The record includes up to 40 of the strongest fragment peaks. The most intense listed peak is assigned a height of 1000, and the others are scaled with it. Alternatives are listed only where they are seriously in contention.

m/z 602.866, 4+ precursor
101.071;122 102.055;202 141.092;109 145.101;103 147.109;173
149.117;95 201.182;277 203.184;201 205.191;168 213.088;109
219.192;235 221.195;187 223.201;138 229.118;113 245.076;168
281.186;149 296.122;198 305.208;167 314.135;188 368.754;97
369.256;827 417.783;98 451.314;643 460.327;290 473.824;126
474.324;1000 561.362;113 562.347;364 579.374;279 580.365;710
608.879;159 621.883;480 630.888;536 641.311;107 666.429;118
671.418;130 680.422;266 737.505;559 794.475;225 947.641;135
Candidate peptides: {"(+304.21)-K(+304.21)PLPDTVLDELQK(+304.21)": "99%"}
Bond coverage: 9 of 12
Order not shown by the fragments: P4-D5, L8-D9, E10-L11
Assigned peaks:
101.071;122 [immonium Q] 102.055;202 [immonium E] 141.092;109 [n/a] 145.101;103 [n/a] 147.109;173 [n/a]
149.117;95 [n/a] 201.182;277 [n/a] 203.184;201 [n/a] 205.191;168 [n/a] 213.088;109 [n/a]
219.192;235 [n/a] 221.195;187 [n/a] 223.201;138 [n/a] 229.118;113 [internal LD] 245.076;168 [internal DE]
281.186;149 [n/a] 296.122;198 [n/a] 305.208;167 [cleaved tag] 314.135;188 [n/a] 368.754;97 [n/a]
369.256;827 [b1^2+] 417.783;98 [b2^2+] 451.314;643 [y1] 460.327;290 [n/a] 473.824;126 [n/a]
474.324;1000 [b3^2+] 561.362;113 [y2-18] 562.347;364 [y2-17] 579.374;279 [y2] 580.365;710 [b5^2+]
608.879;159 [n/a] 621.883;480 [b6-18^2+] 630.888;536 [b6^2+] 641.311;107 [internal PDTVLD] 666.429;118 [n/a]
671.418;130 [b7-18^2+] 680.422;266 [b7^2+] 737.505;559 [b1] 794.475;225 [b9^2+] 947.641;135 [b3]

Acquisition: The sample derives from Capra hircus. Recorded for this sample: strain: Anhui white goat; material: ovary; itraq mix: prepubertal and pubertal ovaries. Peptides were generated by digestion with trypsin. The data come from Q Exactive HF.